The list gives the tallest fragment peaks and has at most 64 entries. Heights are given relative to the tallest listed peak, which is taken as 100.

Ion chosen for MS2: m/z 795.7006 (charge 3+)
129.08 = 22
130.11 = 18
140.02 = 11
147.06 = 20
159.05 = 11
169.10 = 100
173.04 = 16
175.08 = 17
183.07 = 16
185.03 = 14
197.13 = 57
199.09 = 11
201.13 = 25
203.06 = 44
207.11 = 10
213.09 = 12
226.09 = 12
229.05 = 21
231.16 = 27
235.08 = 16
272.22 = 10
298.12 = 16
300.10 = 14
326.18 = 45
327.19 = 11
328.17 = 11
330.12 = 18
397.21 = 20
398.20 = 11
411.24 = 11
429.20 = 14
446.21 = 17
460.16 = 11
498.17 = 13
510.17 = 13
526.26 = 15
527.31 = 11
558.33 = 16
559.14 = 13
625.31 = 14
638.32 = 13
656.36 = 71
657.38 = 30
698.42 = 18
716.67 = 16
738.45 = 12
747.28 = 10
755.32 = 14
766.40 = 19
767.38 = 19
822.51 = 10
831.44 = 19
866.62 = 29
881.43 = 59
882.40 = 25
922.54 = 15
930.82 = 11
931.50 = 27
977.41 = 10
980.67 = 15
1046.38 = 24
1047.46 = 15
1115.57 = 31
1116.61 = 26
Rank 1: TEPVEAEVESTPHPQPLS[+79.9663]TEK (0.65); or TEPVEAEVESTPHPQPLST[+79.9663]EK (0.35)
From protein: Band 4.1-like protein 3 (Epb41l3, Q9WV92)
Position in protein: 669-689
Precursor neutral mass: 2384.080 Da
Fragment assignments, taking the likeliest candidate: y1 +K at 147.06 | y5 at 657.38 | y7 +QP at 882.40 | b2 +TE at 231.16 | b3 +P at 328.17 | y4-H3PO4 at 446.21 | y4-H2O at 526.26 | y6-H3PO4 at 656.36 | y8-H3PO4 at 881.43 | y10-H3PO4^2 at 558.33 | y16-H3PO4^2 at 866.62 | b2-H2O at 213.09 | a2 at 203.06

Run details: The sample comes from Mus musculus. Acquisition was done on Orbitrap Fusion Lumos. Fragment masses are of low resolution, good to about 0.5 m/z.